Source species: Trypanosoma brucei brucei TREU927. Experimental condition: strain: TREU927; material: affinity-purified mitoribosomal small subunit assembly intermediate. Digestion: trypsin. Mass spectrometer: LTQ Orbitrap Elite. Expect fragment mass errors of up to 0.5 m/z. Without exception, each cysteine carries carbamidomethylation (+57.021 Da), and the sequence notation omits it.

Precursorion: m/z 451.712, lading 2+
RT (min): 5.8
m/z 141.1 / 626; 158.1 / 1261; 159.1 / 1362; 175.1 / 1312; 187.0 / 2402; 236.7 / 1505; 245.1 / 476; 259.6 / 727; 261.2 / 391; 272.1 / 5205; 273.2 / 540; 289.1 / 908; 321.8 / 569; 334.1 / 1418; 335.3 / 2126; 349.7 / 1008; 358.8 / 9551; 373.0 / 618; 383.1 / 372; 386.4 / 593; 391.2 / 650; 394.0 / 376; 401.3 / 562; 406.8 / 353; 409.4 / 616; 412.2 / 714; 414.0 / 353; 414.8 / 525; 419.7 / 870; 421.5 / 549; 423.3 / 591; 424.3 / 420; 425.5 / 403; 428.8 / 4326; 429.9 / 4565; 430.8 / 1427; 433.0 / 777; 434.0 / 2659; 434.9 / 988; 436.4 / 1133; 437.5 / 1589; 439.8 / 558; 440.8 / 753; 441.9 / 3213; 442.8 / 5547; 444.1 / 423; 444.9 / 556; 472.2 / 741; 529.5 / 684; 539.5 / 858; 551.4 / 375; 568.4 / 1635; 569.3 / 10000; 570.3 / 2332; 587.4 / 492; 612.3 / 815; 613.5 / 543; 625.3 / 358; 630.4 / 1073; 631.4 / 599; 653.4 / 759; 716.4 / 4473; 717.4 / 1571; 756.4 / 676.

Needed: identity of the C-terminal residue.
K, lysine.

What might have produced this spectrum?
* GEFPHGMK | 99%

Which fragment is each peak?
y5 = 569.3, y6^2 = 358.8, parent-H2O^2 = 442.8, y6 = 716.4, b2 = 187.0, y5 iso1 = 570.3, y3 = 335.3, b5 = 568.4, y6 iso1 = 717.4, y4^2 = 236.7, b3 = 334.1, a2 = 159.1, y4 = 472.2, b7 = 756.4, y2-NH3 = 261.2, b6 = 625.3

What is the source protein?
Uncharacterized protein (Tb06.26G9.560, Q587C4), residues 21 to 28.

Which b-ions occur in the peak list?
b2, b3, b5, b6 and b7.

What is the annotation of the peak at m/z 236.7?
Assignment for m/z 236.7: y4^2, i.e. the last 4 residues (HGMK), charge 2+.

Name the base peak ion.
The peak at m/z 569.3 belongs to y5, i.e. the last 5 residues (PHGMK), charge 1+.